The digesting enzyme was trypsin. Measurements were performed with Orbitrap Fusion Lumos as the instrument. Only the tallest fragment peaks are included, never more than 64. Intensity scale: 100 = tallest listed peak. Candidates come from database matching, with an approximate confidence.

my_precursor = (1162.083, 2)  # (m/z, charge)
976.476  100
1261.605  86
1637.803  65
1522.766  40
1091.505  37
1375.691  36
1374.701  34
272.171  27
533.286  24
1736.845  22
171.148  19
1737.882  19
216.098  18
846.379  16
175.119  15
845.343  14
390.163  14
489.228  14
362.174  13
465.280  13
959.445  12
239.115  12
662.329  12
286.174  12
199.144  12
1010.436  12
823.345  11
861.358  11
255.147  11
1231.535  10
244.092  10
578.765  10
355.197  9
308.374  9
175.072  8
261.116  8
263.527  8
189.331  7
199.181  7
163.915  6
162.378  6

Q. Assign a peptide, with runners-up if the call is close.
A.
* VVSSSQVDFIVADSQVENFPR (secure)

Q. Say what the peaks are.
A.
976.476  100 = y8
1261.605  86 = y11
1637.803  65 = ?
1522.766  40 = ?
1091.505  37 = y9
1375.691  36 = ?
1374.701  34 = y12
272.171  27 = y2
533.286  24 = y4
1736.845  22 = ?
171.148  19 = a2
1737.882  19 = ?
216.098  18 = internal-SQ
846.379  16 = ?
175.119  15 = y1
845.343  14 = ?
390.163  14 = internal-SSSQ
489.228  14 = ?
362.174  13 = ?
465.280  13 = ?
959.445  12 = y8-NH3
239.115  12 = ?
662.329  12 = y5
286.174  12 = b3
199.144  12 = b2
1010.436  12 = ?
823.345  11 = ?
861.358  11 = ?
255.147  11 = y2-NH3
1231.535  10 = ?
244.092  10 = internal-EN
578.765  10 = ?
355.197  9 = b4-H2O
308.374  9 = ?
175.072  8 = internal-SS
261.116  8 = ?
263.527  8 = ?
189.331  7 = ?
199.181  7 = ?
163.915  6 = ?
162.378  6 = ?

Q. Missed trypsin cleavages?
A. None present.

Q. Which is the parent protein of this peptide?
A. ABC transporter domain-containing protein (g.20062, A0A1B6F927, Cuerna arida), residues 760 to 780.

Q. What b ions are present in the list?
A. b2 and b3.